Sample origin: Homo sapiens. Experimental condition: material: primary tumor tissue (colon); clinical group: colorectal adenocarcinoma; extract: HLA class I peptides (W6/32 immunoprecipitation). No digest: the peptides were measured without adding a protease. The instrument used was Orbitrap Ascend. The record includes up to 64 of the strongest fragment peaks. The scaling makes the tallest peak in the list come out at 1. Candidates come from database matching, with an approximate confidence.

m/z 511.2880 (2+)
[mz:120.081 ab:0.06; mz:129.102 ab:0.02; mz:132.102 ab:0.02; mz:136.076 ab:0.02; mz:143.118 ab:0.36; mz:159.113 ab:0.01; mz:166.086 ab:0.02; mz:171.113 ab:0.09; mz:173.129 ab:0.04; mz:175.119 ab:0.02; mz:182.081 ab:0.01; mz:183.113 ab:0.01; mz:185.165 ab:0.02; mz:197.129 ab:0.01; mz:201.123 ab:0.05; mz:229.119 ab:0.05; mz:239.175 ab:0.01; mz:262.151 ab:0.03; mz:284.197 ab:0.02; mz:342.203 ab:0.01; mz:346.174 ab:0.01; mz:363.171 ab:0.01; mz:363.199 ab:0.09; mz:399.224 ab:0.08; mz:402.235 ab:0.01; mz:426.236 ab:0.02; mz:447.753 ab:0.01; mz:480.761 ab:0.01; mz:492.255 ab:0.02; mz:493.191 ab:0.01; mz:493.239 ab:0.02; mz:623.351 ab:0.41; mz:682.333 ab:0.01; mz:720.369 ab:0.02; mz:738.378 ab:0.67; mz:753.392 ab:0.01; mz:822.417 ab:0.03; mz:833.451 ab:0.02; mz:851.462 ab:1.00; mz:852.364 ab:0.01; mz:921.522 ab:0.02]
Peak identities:
- y7, 851.46
- y6, 738.38
- y5, 623.35
- a2, 143.12
- b2, 171.11
- y3, 363.20
- b4, 399.22
- imm F, 120.08
- LD internal, 229.12
- LD-28 internal, 201.12
- y2, 262.15
- y1, 175.12
- b3, 284.20
- y6-18, 720.37
- y7^2+, 426.24
- y7-18, 833.45
- y4-17, 493.24
- y4-18, 492.26
- LDI internal, 342.20
- y3-17, 346.17
Likeliest peptide: AVLDIFTSR
Est. probability: 99%
Formula: C46H76N12O14
Monoisotopic mass: 1020.5604 Da
Precursor mass error: +1.0 ppm
Intensity explained: 90%
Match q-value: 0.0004
Species: Homo sapiens
Observed mass: 1020.561 Da
Order not shown by the fragments: A1-V2, I5-F6